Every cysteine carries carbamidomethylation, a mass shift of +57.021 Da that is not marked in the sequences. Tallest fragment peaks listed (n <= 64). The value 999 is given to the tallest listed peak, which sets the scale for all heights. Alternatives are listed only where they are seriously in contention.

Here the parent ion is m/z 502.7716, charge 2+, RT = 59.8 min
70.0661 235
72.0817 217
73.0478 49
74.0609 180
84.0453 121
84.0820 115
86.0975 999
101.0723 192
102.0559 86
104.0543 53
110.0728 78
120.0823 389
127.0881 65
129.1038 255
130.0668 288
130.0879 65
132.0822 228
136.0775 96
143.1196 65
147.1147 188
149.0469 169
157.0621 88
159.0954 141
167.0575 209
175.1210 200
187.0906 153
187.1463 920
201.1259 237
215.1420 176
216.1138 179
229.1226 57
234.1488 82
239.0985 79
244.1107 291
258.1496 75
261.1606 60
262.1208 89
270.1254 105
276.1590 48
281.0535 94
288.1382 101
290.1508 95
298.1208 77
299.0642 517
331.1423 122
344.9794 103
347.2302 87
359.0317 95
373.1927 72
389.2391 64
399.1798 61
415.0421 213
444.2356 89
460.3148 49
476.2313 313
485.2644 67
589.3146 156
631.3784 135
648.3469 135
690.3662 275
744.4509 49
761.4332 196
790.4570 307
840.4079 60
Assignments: 147.11 = y1 +K | 276.16 = y2 +E | 648.35 = y5 +MQL | 761.43 = y6 +L | 244.11 = b2 +GW | 129.10 = y1-H2O | 130.09 = y1-NH3 | 258.15 = y2-H2O | 216.11 = a2 | 373.19 = int. LMQ | 84.05 = imm E-H2O | 84.08 = imm K-NH3 | 86.10 = imm L/I | 101.07 = imm Q | 102.06 = imm E | 104.05 = imm M | 159.10 = imm W
Peptide candidates:
#1 GWLMQLEK - 0.90
Modified residues: none | Theoretical neutral mass: 1003.5161 Da | Precursor mass error: +12.5 ppm | Bonds covered: 4 of 7 | From protein: Cytoplasmic dynein 1 heavy chain 1 (DYNC1H1, Q14204) | Precursor neutral mass: 1003.529 Da | Termini: one end was not made by the enzyme

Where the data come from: The sample is from Homo sapiens. Recorded for this sample: strain: HK-2; material: cells. Enzymatic digestion was performed using trypsin. For these measurements the instrument was Q Exactive and fragmentation was done by HCD.